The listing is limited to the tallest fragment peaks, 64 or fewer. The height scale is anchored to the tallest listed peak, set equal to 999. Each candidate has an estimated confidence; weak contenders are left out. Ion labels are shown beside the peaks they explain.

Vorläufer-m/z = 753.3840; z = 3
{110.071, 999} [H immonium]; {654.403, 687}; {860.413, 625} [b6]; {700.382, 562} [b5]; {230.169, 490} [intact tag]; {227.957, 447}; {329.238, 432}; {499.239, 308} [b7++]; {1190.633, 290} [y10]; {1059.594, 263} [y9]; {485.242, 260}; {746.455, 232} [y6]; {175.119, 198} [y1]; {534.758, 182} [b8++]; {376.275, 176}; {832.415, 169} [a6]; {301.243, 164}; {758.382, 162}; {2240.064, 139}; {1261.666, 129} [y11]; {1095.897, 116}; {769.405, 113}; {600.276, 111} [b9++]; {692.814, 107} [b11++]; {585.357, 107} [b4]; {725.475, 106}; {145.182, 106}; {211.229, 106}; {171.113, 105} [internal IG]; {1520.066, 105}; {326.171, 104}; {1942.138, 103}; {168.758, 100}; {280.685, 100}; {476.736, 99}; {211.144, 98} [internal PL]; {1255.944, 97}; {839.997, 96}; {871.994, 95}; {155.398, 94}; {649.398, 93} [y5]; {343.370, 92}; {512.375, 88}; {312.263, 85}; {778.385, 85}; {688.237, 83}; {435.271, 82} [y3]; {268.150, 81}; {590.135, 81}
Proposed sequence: (tmt)-ANIGDC(cam)HAMGQQPLTFLR
How sure: 0.99
Competing matches: none close
Chemical formula: C94[13C]4H157N28[15N]O28S2; Cleavages seen: 11 of 17; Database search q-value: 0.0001; Protein match: alanine transaminase (Alat, Q9VYD9); Protein's organism: Drosophila melanogaster

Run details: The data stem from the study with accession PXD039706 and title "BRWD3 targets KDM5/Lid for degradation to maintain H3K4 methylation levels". The sample is from Drosophila melanogaster. Conditions of this sample: material: embryos; time: 18-24 h after egg laying; extract: anti-HA immunoprecipitation; mixed conditions: BRWD3-HA IP and Oregon-R control IP, 3 replicates each. Proteolytic enzyme: trypsin. MS/MS on Orbitrap Fusion, fragmentation by HCD.